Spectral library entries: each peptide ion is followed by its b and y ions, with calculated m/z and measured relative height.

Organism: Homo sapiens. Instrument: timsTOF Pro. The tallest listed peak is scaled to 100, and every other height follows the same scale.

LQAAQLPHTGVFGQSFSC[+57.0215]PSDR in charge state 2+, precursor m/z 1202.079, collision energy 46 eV
* 474.231: 91 "y4+"
* 625.367: 100 "b6+"
* 722.420: 95 "b7+"
* 859.478: 62 "b8+"
* 960.526: 58 "b9+"

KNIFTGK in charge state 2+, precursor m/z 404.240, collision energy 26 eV
* 305.182: 100 "y3+"
* 356.229: 18 "b3+"
* 452.250: 85 "y4+"
* 565.334: 64 "y5+"
* 679.377: 41 "y6+"

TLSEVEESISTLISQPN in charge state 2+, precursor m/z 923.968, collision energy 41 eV
* 230.114: 69 "y2+"
* 358.172: 90 "y3+"
* 445.204: 95 "y4+"
* 530.282: 70 "b5+"
* 659.325: 51 "b6+"
* 788.367: 87 "b7+"
* 859.452: 17 "y8+"
* 875.399: 50 "b8+"
* 988.483: 100 "b9+"
* 1075.515: 18 "b10+"
* 1289.647: 55 "b12+"
* 1402.731: 18 "b13+"

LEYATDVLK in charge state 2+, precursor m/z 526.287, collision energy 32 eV
* 359.265: 36 "y3+"
* 477.234: 100 "b4+"
* 575.340: 51 "y5+"
* 646.377: 42 "y6+"
* 792.377: 73 "b7+"
* 809.440: 21 "y7+"
* 938.483: 88 "y8+"

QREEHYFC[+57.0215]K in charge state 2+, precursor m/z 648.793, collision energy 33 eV
* 454.212: 72 "y3+"
* 617.275: 99 "y4+"
* 680.311: 66 "b5+"
* 754.334: 91 "y5+"
* 843.374: 100 "b6+"
* 990.443: 88 "b7+"

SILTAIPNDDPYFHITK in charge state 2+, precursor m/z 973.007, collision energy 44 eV
* 248.160: 68 "y2+"
* 415.255: 53 "b4+"
* 486.292: 100 "b5+"
* 498.303: 73 "y4+"
* 599.376: 42 "b6+"
* 905.488: 42 "y7+"
* 1040.526: 52 "b10+"
* 1346.638: 45 "y11+"
* 1459.722: 70 "y12+"
* 1530.759: 46 "y13+"

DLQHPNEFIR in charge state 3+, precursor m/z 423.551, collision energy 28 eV
* 288.203: 18 "y2+"
* 357.177: 15 "b3+"
* 388.208: 25 "y6++"
* 435.271: 10 "y3+"
* 456.738: 25 "y7++"
* 494.236: 16 "b4+"
* 564.314: 28 "y4+"
* 591.289: 15 "b5+"
* 678.357: 24 "y5+"
* 705.331: 25 "b6+"
* 775.410: 100 "y6+"
* 912.469: 13 "y7+"

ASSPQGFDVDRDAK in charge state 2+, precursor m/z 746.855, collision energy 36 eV
* 218.150: 69 "y2+"
* 604.305: 75 "y5+"
* 675.310: 100 "b7+"
* 703.373: 64 "y6+"
* 818.400: 40 "y7+"
* 965.469: 29 "y8+"
* 1004.432: 44 "b10+"
* 1022.490: 95 "y9+"
* 1275.560: 55 "b12+"
* 1346.597: 43 "b13+"

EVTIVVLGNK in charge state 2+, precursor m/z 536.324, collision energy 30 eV
* 318.177: 73 "y3+"
* 431.261: 100 "y4+"
* 443.250: 41 "b4+"
* 530.330: 58 "y5+"
* 629.398: 77 "y6+"
* 742.482: 21 "y7+"
* 843.530: 39 "y8+"
* 942.598: 44 "y9+"

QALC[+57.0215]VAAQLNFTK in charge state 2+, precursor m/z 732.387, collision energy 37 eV
* 313.187: 90 "b3+"
* 473.218: 88 "b4+"
* 572.286: 49 "b5+"
* 622.356: 38 "y5+"
* 643.323: 83 "b6+"
* 750.414: 73 "y6+"
* 821.452: 62 "y7+"
* 892.489: 65 "y8+"
* 991.557: 100 "y9+"
* 1151.588: 24 "y10+"
* 1216.614: 8 "b11+"
* 1264.672: 56 "y11+"

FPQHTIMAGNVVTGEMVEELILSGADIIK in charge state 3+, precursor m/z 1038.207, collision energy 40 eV
* 488.308: 54 "y4+"
* 549.263: 63 "b10++"
* 559.345: 7 "y5+"
* 598.798: 74 "b11++"
* 616.366: 63 "y6+"
* 648.332: 87 "b12++"
* 703.398: 46 "y7+"
* 724.378: 17 "b6+"
* 727.366: 53 "b14++"
* 791.888: 34 "b15++"
* 816.483: 82 "y8+"
* 855.418: 68 "b7+"
* 857.408: 7 "b16++"
* 906.942: 63 "b17++"
* 909.482: 31 "y17++"
* 926.455: 74 "b8+"
* 929.567: 33 "y9+"
* 971.464: 40 "b18++"
* 983.477: 46 "b9+"
* 1035.985: 50 "b19++"
* 1042.651: 52 "y10+"
* 1092.527: 56 "b20++"
* 1097.520: 79 "b10+"
* 1149.069: 68 "b21++"
* 1171.693: 66 "y11+"
* 1196.588: 42 "b11+"
* 1205.611: 69 "b22++"
* 1249.127: 41 "b23++"
* 1251.663: 89 "y24++"
* 1295.656: 45 "b12+"
* 1300.736: 60 "y12+"
* 1370.670: 100 "b26++"
* 1396.704: 41 "b13+"
* 1399.804: 48 "y13+"

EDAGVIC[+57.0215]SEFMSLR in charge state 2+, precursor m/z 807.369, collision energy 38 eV
* 373.135: 56 "b4+"
* 472.204: 70 "b5+"
* 506.276: 40 "y4+"
* 585.288: 46 "b6+"
* 653.344: 37 "y5+"
* 782.387: 40 "y6+"
* 869.419: 70 "y7+"
* 1029.449: 51 "y8+"
* 1142.533: 100 "y9+"

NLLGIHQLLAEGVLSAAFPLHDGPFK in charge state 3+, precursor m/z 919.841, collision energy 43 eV
* 448.255: 78 "y4+"
* 455.743: 96 "y8++"
* 501.808: 83 "b9++"
* 529.277: 100 "y9++"
* 563.282: 59 "y5+"
* 630.359: 63 "b12++"
* 648.383: 43 "b6+"
* 679.893: 60 "b13++"
* 700.341: 36 "y6+"
* 700.372: 80 "y13++"
* 776.441: 60 "b7+"
* 779.951: 52 "b15++"
* 889.525: 39 "b8+"
* 910.478: 54 "y8+"
* 1002.609: 41 "b9+"
* 1057.547: 36 "y9+"
* 1128.584: 49 "y10+"
* 1199.621: 21 "y11+"
* 1202.689: 17 "b11+"
* 1259.711: 31 "b12+"
* 1286.653: 16 "y12+"
* 1358.779: 38 "b13+"
* 1399.737: 69 "y13+"

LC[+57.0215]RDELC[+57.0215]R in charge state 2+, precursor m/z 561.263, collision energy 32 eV
* 274.122: 31 "b2+"
* 335.150: 29 "y2+"
* 430.223: 32 "b3+"
* 448.234: 87 "y3+"
* 545.250: 30 "b4+"
* 577.276: 65 "y4+"
* 674.293: 100 "b5+"
* 692.303: 50 "y5+"
* 787.377: 26 "b6+"
* 947.407: 29 "b7+"